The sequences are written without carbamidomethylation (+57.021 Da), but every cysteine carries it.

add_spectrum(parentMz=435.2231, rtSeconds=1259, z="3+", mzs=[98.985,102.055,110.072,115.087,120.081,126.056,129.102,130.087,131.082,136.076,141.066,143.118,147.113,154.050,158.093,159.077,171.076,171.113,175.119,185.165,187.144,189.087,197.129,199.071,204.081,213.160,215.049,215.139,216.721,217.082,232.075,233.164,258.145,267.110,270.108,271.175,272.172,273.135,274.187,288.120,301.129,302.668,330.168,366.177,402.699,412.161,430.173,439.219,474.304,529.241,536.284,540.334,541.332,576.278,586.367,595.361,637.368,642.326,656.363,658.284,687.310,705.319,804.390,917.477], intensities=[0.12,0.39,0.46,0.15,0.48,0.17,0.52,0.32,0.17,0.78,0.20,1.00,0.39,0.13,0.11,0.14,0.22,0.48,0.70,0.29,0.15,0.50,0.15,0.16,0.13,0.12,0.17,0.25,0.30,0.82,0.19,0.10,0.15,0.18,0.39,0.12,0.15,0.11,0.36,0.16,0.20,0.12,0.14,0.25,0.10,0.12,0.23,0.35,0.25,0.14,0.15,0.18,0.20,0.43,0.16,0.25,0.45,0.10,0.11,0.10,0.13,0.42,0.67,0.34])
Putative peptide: VASEIVEHYEK (confidence 99%)
Chemical formula: C58H90N14O20 | Mass error: +1.4 ppm | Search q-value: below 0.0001 | From protein: Hypoxanthine phosphoribosyltransferase (EmuJ_000758800, A0A068YCV1) | Neutral mass: 1302.647 Da | Residues the ladder does not order: V1-A2, Y9-E10
Ions assigned: 102.055 [imm(E)], 110.072 [imm(H)], 129.102 [y1-H2O], 130.087 [y1-NH3], 136.076 [imm(Y)], 143.118 [a2], 147.113 [y1], 171.113 [b2], 258.145 [b3], 270.108 [internal-ASE-H2O], 288.120 [internal-ASE], 330.168 [internal-SEI], 366.177 [internal-VEH], 402.699 [y6++], 412.161 [internal-EHY-H2O], 430.173 [internal-EHY], 439.219 [y3], 529.241 [internal-VEHY], 576.278 [y4], 687.310 [y5-H2O], 705.319 [y5], 804.390 [y6], 917.477 [y7]

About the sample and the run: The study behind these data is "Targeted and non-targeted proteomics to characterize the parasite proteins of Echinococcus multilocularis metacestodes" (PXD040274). Sample origin: Echinococcus multilocularis. Recorded for this sample: material: metacestode vesicle tissue; method: nanoLC C18, Q Exactive, data-dependent label-free. Enzyme: trypsin. The peptide ions were fragmented by HCD.